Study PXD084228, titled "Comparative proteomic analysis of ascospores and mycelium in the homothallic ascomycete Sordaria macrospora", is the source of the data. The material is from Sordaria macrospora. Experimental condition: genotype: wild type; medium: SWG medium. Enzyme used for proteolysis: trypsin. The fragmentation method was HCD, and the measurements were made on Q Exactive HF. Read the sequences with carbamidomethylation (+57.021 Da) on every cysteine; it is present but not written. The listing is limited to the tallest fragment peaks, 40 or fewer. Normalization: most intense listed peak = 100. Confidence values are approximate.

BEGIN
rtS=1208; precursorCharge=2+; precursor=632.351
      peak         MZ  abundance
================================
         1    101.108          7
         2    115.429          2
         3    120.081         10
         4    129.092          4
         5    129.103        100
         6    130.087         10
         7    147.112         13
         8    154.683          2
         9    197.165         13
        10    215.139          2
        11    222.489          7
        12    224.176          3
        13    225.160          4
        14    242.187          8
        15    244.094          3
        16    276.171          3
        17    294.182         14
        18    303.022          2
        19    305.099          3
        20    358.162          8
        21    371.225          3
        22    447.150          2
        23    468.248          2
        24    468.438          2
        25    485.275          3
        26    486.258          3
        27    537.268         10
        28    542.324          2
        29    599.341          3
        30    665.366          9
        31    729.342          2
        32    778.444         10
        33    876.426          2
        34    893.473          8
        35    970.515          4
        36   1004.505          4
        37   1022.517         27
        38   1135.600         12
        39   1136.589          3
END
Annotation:
- y(1)+, 147.112
- y(2)+, 294.182
- y(4)+, 537.268
- y(5)+, 665.366
- y(6)+, 778.444
- y(7)+, 893.473
- y(8)+, 1022.517
- y(9)+, 1135.600
- b(2)+, 242.187
- b(3)+, 371.225
- b(4)+, 486.258
- b(5)+, 599.341
- b(8)+, 970.515
- y(1)-H2O+, 129.103
- y(1)-NH3+, 130.087
- y(2)-H2O+, 276.171
- y(8)-H2O+, 1004.505
- b(2)-H2O+, 224.176
- b(2)-NH3+, 225.160
- b(4)-H2O+, 468.248
- a(1)+, 101.108
- internal NE, 244.094
- internal IED, 358.162
- internal LKNE, 485.275
- Imm-F, 120.081
Putative IDs:
  KIEDLKNEFK	firm, 99%
PTMs: none | Share of listed intensity explained: 85% | Backbone bonds with an ion: 8 of 9 | Order taken from the database: N7-E8